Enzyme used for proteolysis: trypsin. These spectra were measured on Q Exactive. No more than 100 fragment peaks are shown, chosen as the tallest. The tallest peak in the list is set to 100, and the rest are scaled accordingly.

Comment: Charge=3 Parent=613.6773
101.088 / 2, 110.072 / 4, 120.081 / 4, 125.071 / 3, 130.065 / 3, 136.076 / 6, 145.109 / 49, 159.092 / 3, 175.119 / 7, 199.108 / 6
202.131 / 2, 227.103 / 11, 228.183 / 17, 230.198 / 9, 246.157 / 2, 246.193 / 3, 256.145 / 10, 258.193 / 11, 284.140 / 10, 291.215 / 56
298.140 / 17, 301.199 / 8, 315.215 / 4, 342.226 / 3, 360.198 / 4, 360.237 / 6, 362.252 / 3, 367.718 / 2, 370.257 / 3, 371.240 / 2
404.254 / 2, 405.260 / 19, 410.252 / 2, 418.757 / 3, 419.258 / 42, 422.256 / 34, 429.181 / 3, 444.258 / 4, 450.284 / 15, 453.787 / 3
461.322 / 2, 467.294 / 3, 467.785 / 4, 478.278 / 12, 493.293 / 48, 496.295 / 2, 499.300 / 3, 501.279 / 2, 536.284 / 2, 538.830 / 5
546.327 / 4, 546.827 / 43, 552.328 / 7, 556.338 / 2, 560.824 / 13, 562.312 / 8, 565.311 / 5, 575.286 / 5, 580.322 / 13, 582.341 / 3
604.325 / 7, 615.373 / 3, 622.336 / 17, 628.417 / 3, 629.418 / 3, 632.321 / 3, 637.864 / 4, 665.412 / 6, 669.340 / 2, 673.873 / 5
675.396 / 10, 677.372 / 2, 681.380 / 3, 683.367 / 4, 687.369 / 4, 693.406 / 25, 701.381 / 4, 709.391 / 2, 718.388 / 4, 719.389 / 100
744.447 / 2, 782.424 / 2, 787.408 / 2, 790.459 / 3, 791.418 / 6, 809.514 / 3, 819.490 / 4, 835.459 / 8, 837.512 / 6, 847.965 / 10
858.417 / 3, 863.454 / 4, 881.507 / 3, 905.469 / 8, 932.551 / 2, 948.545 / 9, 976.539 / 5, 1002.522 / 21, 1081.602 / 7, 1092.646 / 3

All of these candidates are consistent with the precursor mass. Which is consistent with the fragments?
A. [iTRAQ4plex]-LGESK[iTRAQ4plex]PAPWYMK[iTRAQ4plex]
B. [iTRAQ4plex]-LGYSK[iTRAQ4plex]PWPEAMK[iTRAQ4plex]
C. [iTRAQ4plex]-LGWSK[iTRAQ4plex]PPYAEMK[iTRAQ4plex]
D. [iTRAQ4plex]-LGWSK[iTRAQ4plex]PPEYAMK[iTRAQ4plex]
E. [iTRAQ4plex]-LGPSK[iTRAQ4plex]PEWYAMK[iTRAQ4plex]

Answer: B ([iTRAQ4plex]-LGYSK[iTRAQ4plex]PWPEAMK[iTRAQ4plex]).

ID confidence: near certain, 99%
Assigned peaks:
291.215,y1
422.256,y2
493.293,y3
622.336,y4
719.389,y5
360.198,y5 2+
905.469,y6
1002.522,y7
637.864,y8 2+
681.380,y9 2+
791.418,y11 2+
258.193,b1
315.215,b2
478.278,b3
565.311,b4
837.512,b5
419.258,b5 2+
467.785,b6 2+
560.824,b7 2+
673.873,b9 2+
709.391,b10 2+
604.325,y4-H2O
701.381,y5-H2O
782.424,y11-H2O 2+
819.490,b5-H2O
410.252,b5-H2O 2+
230.198,a1
450.284,a3
809.514,a5
199.108,PE-CO internal
227.103,PE internal
256.145,PW-CO internal
284.140,PW internal
298.140,PEA internal
342.226,SK[iTRAQ4plex]-H2O internal
360.237,SK[iTRAQ4plex] internal
370.257,K[iTRAQ4plex]P internal
429.181,PEAM internal
556.338,K[iTRAQ4plex]PW internal
580.322,GYSK[iTRAQ4plex] internal
136.076,Imm-Y
159.092,Imm-W
145.109,tag ion